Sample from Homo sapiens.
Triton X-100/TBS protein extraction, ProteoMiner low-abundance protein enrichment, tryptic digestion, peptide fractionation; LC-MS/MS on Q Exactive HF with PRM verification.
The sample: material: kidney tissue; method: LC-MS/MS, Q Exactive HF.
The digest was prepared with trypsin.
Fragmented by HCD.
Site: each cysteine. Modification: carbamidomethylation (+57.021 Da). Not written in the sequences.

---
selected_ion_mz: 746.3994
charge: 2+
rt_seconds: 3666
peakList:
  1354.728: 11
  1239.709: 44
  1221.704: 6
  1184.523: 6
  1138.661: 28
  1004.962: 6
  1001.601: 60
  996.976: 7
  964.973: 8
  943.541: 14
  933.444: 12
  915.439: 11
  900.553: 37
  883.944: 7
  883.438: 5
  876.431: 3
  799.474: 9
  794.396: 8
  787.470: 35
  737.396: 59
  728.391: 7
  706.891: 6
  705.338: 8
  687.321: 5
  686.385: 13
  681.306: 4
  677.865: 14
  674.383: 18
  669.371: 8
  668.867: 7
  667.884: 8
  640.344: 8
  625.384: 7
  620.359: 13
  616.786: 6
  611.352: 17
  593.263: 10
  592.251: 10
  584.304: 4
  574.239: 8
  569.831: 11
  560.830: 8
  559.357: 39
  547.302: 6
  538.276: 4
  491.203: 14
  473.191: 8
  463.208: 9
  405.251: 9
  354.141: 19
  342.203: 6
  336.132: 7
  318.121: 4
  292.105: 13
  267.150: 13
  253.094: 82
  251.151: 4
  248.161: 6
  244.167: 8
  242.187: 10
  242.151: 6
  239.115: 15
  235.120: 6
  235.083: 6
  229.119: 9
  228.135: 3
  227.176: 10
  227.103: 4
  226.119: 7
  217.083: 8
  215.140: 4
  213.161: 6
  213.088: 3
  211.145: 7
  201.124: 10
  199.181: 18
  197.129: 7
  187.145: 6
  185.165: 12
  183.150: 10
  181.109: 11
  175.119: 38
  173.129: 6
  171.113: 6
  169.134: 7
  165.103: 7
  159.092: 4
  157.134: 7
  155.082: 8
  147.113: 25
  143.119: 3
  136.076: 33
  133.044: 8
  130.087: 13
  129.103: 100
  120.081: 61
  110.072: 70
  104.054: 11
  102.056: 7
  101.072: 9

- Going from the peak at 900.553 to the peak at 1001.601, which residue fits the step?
  That is a gap of 101.048, so it matches threonine (T) (residue mass 101.048).

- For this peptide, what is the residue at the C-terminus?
  Arginine, written R.

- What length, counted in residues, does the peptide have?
  It has 13 residues.

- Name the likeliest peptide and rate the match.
  HDTHTILDTLVAR
Certainty: almost certain, 99%

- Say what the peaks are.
  110.072 is immonium H | 143.119 is internal VA-CO | 171.113 is internal VA | 175.119 is y1 | 185.165 is internal LV-CO | 187.145 is internal TI-CO | 197.129 is internal TI-H2O | 199.181 is internal IL-CO | 201.124 is internal LD-CO | 213.161 is internal LV | 215.140 is internal TI | 217.083 is internal DT | 227.176 is internal IL | 229.119 is internal LD | 235.083 is b2-H2O | 239.115 is internal TH | 253.094 is b2 | 336.132 is b3-H2O | 342.203 is internal ILD | 354.141 is b3 | 463.208 is a4 | 473.191 is b4-H2O | 491.203 is b4 | 559.357 is y5 | 560.830 is y10-H2O++ | 569.831 is y10++ | 574.239 is b5-H2O | 592.251 is b5 | 611.352 is y11-H2O++ | 620.359 is y11++ | 668.867 is y12-H2O++ | 669.371 is y12-H2O++ isotope | 674.383 is y6 | 677.865 is y12++ | 687.321 is b6-H2O | 705.338 is b6 | 737.396 is parent-H2O++ | 787.470 is y7 | 900.553 is y8 | 915.439 is b8-H2O | 933.444 is b8 | 1001.601 is y9 | 1138.661 is y10 | 1221.704 is y11-H2O | 1239.709 is y11 | 1354.728 is y12

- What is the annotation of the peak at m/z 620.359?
  The signal at m/z 620.359 corresponds to y11++, namely the last 11 residues (THTILDTLVAR), charge 2+.

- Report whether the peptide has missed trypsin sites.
  None were missed.

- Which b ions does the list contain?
  b2, b3, b4, b5, b6 and b8.

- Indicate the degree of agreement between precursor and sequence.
  We calculate m/z 746.3993, so the error is +0.1 ppm.